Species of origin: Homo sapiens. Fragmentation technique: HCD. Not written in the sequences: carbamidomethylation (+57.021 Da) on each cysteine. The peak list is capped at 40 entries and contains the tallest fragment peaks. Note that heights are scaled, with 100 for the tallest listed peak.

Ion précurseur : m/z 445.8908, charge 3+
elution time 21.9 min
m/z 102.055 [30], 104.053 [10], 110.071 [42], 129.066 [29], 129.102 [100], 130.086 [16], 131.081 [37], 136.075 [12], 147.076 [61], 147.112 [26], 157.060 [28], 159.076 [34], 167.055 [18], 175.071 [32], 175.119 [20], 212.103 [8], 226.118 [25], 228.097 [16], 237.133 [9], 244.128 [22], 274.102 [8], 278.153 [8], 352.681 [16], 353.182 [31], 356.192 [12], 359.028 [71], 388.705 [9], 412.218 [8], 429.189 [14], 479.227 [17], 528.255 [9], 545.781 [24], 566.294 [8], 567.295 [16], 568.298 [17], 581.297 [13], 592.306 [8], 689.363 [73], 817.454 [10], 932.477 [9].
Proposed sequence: SSASADKPLSNMK
Conf.: firm, 99%
Chemical formula: C54H94N16O21S
Calculated monoisotopic mass: 1334.6500 Da
Intensity explained: 49%
Backbone bonds with an ion: 9 of 12
Taxon: Homo sapiens
Observed mass: 1334.651 Da
Order not shown by the fragments: S4-A5, S10-N11
Fragment matches:
y1: 147.11
y2: 278.15
y4: 479.23
y5: 592.31
y6: 689.36
y7: 817.45
y8: 932.48
y10^2+: 545.78
y11^2+: 581.30
b2: 175.07
y1-H2O: 129.10
y1-NH3: 130.09
b2-H2O: 157.06
b3-H2O: 228.10
a2: 147.08
internal SAD: 274.10
internal ADKP: 412.22
immonium M: 104.05